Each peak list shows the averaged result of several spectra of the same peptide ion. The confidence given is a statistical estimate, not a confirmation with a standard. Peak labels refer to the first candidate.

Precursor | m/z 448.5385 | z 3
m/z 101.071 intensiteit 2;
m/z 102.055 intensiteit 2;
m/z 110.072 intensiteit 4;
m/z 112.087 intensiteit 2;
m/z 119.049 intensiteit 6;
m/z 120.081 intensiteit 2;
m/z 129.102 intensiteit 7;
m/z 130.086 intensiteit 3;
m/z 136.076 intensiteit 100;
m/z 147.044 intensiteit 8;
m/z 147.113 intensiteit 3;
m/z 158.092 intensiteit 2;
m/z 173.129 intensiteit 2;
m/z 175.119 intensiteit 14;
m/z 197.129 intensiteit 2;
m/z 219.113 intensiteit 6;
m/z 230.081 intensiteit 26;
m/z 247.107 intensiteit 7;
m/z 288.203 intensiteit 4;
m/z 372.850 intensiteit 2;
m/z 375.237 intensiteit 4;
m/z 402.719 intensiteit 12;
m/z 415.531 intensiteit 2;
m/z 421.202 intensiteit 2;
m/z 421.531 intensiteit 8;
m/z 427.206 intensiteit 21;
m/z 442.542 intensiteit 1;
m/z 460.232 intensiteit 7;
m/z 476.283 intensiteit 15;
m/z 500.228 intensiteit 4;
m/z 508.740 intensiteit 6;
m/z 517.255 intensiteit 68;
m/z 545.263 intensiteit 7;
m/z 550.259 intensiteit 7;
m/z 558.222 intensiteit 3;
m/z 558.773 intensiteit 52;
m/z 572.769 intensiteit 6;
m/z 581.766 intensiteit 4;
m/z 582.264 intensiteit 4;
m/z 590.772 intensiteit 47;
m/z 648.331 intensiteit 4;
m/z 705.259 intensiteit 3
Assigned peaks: y1 (175.119); y2 (288.203); y3 (375.237); y4 (476.283); y6 (648.331); y7^2 (402.719); y8^2 (460.232); y9^2 (517.255); y10^2 (590.772); y1-NH3 (158.092); y9-NH3^2 (508.740); y10-CH4SO^2 (558.773); y10-H2O^2 (581.766); y10-NH3^2 (582.264); b2-CH4SO (247.107); precursor-CH4SO^3 (427.206); int(ND) (230.081); imm. R-NH3 (112.087); imm. Y (136.076)
Peptide call: YM[Oxidation]NDRGDTSIR (confidence 99%)
PTMs: oxidation on M2
Chemical formula: C53H86N18O21S
Calculated monoisotopic mass: 1342.5936 Da
Share of listed intensity explained: 81%
Protein's organism: Escherichia coli
Order taken from the database: G6-D7

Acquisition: Organism(s): Escherichia coli. The experiment used HCD for fragmentation.